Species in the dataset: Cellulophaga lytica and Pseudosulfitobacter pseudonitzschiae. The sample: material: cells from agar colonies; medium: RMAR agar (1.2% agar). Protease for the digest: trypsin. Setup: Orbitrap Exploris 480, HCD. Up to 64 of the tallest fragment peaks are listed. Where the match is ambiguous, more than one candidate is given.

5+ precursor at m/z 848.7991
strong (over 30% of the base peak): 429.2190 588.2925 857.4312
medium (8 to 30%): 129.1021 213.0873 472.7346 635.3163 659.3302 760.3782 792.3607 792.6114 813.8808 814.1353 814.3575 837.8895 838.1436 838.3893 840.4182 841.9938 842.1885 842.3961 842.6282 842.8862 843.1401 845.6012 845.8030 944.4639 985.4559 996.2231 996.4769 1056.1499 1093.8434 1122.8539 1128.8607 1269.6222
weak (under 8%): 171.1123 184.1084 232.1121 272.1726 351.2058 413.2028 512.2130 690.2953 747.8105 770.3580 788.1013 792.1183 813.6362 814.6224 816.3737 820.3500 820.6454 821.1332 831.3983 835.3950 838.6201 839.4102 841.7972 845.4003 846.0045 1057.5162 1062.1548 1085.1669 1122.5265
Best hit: QMGGHFGTHSLNEDGSWKNLTEQKNSSPDISPTAGQMPR
Conf.: 0.60
Precursor neutral mass: 4238.959 Da
Peaks accounted for: {"213.0873": "internal PD", "232.1121": "a2", "272.1726": "y2", "413.2028": "internal SPDI", "429.2190": "y8²⁺", "472.7346": "y9²⁺", "512.2130": "b10-NH3²⁺", "588.2925": "y5", "635.3163": "y12²⁺", "659.3302": "y6", "690.2953": "b13-NH3²⁺", "747.8105": "b14-NH3²⁺", "760.3782": "y7", "770.3580": "y15-H2O²⁺", "845.4003": "prec-NH3⁵⁺", "845.6012": "prec-NH3⁵⁺ M+1", "845.8030": "prec-NH3⁵⁺ M+2", "846.0045": "prec-NH3⁵⁺ M+3", "857.4312": "y8", "944.4639": "y9", "1269.6222": "y12"}